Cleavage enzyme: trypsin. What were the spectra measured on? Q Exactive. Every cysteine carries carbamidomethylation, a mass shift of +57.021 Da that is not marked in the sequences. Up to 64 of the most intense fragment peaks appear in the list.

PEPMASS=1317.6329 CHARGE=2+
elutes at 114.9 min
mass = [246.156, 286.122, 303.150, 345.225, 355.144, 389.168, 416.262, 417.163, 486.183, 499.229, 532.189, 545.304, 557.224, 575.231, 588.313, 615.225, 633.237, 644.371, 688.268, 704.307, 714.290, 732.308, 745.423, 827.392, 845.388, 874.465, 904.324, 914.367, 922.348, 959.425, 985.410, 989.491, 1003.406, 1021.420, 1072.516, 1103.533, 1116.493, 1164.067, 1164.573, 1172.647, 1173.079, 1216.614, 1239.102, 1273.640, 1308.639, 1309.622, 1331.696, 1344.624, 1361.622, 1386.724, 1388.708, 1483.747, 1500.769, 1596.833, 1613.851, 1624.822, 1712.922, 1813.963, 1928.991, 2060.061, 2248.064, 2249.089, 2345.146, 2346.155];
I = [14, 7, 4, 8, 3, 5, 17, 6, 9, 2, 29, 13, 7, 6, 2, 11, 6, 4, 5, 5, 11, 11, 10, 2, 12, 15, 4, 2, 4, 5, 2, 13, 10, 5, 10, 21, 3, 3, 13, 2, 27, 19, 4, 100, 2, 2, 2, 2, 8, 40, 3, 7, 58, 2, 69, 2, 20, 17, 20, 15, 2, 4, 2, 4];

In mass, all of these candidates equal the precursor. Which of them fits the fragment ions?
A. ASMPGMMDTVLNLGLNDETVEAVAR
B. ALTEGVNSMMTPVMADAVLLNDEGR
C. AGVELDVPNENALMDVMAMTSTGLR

Option: A; peptide: ASMPGMMDTVLNLGLNDETVEAVAR.

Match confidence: 0.99
Fragment annotation: 246.156 -> y2, 286.122 -> int(MPG), 345.225 -> y3, 416.262 -> y4, 417.163 -> int(MPGM), 532.189 -> int(PGMMD), 545.304 -> y5, 557.224 -> b6-H2O, 575.231 -> b6, 633.237 -> int(PGMMDT), 644.371 -> y6, 688.268 -> b7-H2O, 745.423 -> y7, 874.465 -> y8, 922.348 -> b9, 989.491 -> y9, 1003.406 -> b10-H2O, 1021.420 -> b10, 1103.533 -> y10, 1116.493 -> b11-H2O, 1164.067 -> y22-H2O++, 1164.573 -> y22-NH3++, 1173.079 -> y22++, 1216.614 -> y11, 1273.640 -> y12, 1308.639 -> precursor-H2O++, 1361.622 -> b13, 1386.724 -> y13, 1483.747 -> y14-NH3, 1500.769 -> y14, 1596.833 -> y15-NH3, 1613.851 -> y15, 1712.922 -> y16, 1813.963 -> y17, 1928.991 -> y18, 2345.146 -> y22, 2346.155 -> y22 M+1